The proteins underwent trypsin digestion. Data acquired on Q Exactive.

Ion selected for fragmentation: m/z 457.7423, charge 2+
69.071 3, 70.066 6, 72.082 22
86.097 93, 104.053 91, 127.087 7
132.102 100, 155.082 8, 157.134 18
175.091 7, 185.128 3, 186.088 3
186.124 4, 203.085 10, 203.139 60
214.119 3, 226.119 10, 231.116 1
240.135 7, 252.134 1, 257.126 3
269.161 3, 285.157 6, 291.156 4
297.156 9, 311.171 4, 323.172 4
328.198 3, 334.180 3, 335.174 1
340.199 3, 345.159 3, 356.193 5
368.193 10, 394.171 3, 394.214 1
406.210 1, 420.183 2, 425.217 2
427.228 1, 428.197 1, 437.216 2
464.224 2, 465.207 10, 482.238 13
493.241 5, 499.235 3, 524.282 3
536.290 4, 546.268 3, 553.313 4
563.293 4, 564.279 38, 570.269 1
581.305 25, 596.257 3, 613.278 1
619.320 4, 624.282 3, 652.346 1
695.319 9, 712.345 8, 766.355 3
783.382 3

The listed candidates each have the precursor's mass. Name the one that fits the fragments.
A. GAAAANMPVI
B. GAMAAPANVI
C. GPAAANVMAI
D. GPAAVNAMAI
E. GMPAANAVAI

Option C. Matched b and y fragment ions: 2 for A, 4 for B, 11 for C, 9 for D and 6 for E.

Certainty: almost certain, 99%
Peak annotations:
* 70.066 = P immonium
* 72.082 = V immonium
* 86.097 = L/I immonium
* 104.053 = M immonium
* 127.087 = a2
* 132.102 = y1
* 155.082 = b2
* 175.091 = int. MA-CO
* 185.128 = y2-H2O
* 186.088 = int. AN
* 186.124 = int. NV-CO
* 203.085 = int. MA
* 203.139 = y2
* 214.119 = int. NV
* 226.119 = b3
* 231.116 = int. VM
* 240.135 = int. PAA
* 257.126 = int. AAN
* 269.161 = a4
* 285.157 = int. ANV
* 297.156 = b4
* 311.171 = int. PAAA
* 334.180 = y3
* 340.199 = a5
* 345.159 = int. NVM
* 356.193 = int. AANV
* 368.193 = b5
* 425.217 = int. PAAAN
* 464.224 = b6-H2O
* 465.207 = b6-NH3
* 482.238 = b6
* 524.282 = int. PAAANV
* 553.313 = a7
* 563.293 = b7-H2O
* 564.279 = b7-NH3
* 581.305 = b7
* 695.319 = b8-NH3
* 712.345 = b8
* 766.355 = b9-NH3
* 783.382 = b9